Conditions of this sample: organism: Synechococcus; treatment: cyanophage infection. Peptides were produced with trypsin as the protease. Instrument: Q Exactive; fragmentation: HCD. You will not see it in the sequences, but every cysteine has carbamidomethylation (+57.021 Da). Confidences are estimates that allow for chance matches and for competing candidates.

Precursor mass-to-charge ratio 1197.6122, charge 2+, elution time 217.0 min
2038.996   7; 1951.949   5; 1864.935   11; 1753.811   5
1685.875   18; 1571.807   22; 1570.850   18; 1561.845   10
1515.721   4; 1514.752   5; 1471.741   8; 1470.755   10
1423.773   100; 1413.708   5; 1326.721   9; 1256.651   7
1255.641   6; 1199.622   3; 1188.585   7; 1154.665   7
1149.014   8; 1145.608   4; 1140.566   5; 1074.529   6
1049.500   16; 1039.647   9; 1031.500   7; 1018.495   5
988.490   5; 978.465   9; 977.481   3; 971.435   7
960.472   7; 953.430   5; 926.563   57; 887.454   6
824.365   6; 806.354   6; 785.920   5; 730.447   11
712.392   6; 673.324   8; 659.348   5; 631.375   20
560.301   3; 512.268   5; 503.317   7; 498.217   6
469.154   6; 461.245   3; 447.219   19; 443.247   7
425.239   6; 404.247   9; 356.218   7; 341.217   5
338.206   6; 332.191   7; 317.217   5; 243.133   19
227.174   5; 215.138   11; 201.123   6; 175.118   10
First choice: unassigned
Precursor neutral mass: 2393.210 Da